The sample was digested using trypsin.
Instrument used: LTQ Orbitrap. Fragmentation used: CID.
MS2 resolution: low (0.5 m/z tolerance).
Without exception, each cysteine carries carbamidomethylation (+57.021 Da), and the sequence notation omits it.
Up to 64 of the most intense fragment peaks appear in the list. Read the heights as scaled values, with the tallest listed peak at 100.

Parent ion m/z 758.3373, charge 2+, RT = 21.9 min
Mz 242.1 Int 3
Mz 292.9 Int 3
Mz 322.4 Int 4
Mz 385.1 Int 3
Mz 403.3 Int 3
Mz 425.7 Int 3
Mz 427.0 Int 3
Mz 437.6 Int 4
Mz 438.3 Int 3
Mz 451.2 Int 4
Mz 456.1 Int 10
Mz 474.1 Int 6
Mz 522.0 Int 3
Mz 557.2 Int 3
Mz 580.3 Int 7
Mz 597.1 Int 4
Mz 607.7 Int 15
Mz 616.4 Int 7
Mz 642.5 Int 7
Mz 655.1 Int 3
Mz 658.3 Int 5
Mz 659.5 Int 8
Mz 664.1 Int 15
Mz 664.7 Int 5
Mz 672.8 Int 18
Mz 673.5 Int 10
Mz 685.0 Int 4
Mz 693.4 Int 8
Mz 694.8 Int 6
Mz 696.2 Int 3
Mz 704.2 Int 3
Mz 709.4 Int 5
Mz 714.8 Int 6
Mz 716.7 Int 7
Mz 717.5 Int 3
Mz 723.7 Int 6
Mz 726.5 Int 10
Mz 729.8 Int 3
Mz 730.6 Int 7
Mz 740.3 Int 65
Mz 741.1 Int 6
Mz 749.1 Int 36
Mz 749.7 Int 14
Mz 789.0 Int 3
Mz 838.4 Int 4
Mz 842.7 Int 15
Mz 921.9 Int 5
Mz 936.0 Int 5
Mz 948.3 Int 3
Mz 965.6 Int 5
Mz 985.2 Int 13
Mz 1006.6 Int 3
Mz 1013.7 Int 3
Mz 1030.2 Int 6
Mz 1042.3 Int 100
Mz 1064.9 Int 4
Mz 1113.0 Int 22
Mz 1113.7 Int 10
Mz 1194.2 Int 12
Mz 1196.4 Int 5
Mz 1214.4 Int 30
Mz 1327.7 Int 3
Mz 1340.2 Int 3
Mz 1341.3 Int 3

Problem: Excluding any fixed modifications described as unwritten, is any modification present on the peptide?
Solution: Yes. Modification list: oxidation on M7.

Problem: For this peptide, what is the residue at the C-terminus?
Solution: Arginine [R].

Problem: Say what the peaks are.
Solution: y(3) at 451.2 | y(4) at 580.3 | y(5) at 709.4 | y(6) at 838.4 | y(7) at 985.2 | y(8) at 1042.3 | y(9)^2+ at 557.2 | y(10) at 1214.4 | y(10)^2+ at 607.7 | y(11)^2+ at 664.1 | y(12)^2+ at 714.8 | b(4) at 403.3 | b(5) at 474.1 | b(11) at 1194.2 | b(12) at 1341.3 | y(10)-18 at 1196.4 | b(4)-18 at 385.1 | b(5)-18 at 456.1 | prec-18^2+ at 749.1

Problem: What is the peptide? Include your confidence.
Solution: STLTAGM(ox)EEEEFR 0.99

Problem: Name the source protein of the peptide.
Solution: Capsular exopolysaccharide family (Amuc_1413, B2UKW3), residues 218 to 230.

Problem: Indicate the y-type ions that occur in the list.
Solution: y3, y4, y5, y6, y7, y8, y9, y10, y11 and y12.

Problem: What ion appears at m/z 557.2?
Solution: At m/z 557.2: y(9)^2+, corresponding to the last 9 residues (AGMEEEEFR), charge 2+.

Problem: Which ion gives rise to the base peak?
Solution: Peak at m/z 1042.3, assigned y(8): the last 8 residues (GMEEEEFR), charge 1+.